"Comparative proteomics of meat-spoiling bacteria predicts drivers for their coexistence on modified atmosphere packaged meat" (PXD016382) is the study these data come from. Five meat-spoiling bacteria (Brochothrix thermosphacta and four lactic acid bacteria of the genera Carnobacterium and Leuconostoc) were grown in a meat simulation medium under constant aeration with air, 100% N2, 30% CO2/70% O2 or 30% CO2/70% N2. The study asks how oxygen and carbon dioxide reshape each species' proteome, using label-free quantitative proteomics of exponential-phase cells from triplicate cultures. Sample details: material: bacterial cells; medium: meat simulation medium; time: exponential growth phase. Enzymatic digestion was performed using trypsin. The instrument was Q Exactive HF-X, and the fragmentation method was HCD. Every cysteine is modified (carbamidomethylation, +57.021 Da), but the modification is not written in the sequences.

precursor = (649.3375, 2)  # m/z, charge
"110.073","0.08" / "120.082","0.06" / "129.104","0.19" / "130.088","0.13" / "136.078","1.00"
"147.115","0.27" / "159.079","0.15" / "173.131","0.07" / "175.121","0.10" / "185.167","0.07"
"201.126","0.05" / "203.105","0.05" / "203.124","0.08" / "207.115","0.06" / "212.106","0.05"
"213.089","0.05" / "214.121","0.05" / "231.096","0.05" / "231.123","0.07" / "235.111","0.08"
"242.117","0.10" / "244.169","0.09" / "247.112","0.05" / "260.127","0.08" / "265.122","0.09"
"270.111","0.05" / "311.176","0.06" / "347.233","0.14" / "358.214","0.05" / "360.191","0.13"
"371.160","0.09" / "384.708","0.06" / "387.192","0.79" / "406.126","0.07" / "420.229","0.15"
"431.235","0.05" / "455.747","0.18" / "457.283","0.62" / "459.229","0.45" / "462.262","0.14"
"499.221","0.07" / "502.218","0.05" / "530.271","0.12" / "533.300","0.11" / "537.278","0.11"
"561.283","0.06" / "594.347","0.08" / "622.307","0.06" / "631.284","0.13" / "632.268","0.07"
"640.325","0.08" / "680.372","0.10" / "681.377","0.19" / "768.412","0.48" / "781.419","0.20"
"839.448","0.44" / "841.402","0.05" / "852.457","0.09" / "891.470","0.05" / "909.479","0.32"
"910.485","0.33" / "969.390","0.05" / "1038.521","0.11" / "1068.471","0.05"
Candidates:
- [Gln->pyro-Glu]-QLYAASSHPNVK	0.99
Modifications: cyclisation to pyroglutamate on the N-terminus | Calculated mass: 1296.6463 Da | Mass error: +10.9 ppm | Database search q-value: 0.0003 | Taxon: Carnobacterium maltaromaticum | Precursor neutral mass: 1296.660 Da | Residues the ladder does not order: Q1-L2, P9-V11
What each peak is:
"110.073","0.08" = imm(H) / "120.082","0.06" = n/a / "129.104","0.19" = y1-18 / "130.088","0.13" = y1-17 / "136.078","1.00" = imm(Y)
"147.115","0.27" = y1 / "159.079","0.15" = n/a / "173.131","0.07" = n/a / "175.121","0.10" = n/a / "185.167","0.07" = n/a
"201.126","0.05" = n/a / "203.105","0.05" = n/a / "203.124","0.08" = n/a / "207.115","0.06" = b2-18 / "212.106","0.05" = internal PN
"213.089","0.05" = n/a / "214.121","0.05" = internal NV / "231.096","0.05" = n/a / "231.123","0.07" = n/a / "235.111","0.08" = internal YA
"242.117","0.10" = n/a / "244.169","0.09" = n/a / "247.112","0.05" = n/a / "260.127","0.08" = n/a / "265.122","0.09" = n/a
"270.111","0.05" = n/a / "311.176","0.06" = internal PNV / "347.233","0.14" = n/a / "358.214","0.05" = n/a / "360.191","0.13" = n/a
"371.160","0.09" = n/a / "384.708","0.06" = y7^2+ / "387.192","0.79" = n/a / "406.126","0.07" = n/a / "420.229","0.15" = y8^2+
"431.235","0.05" = a4 / "455.747","0.18" = y9^2+ / "457.283","0.62" = y4 / "459.229","0.45" = b4 / "462.262","0.14" = n/a
"499.221","0.07" = n/a / "502.218","0.05" = n/a / "530.271","0.12" = b5 / "533.300","0.11" = n/a / "537.278","0.11" = y10^2+
"561.283","0.06" = n/a / "594.347","0.08" = y5 / "622.307","0.06" = n/a / "631.284","0.13" = n/a / "632.268","0.07" = n/a
"640.325","0.08" = n/a / "680.372","0.10" = n/a / "681.377","0.19" = y6 / "768.412","0.48" = y7 / "781.419","0.20" = n/a
"839.448","0.44" = y8 / "841.402","0.05" = b8 / "852.457","0.09" = n/a / "891.470","0.05" = n/a / "909.479","0.32" = n/a
"910.485","0.33" = y9 / "969.390","0.05" = n/a / "1038.521","0.11" = n/a / "1068.471","0.05" = n/a
Looks chimeric with: TGTEGASFAESIK (2+, m/z 649.33): 159.079 (b2); 260.127 (b3); 347.233 (y3); 781.419 (y7); 852.457 (y8); 909.479 (y9); 1038.521 (y10)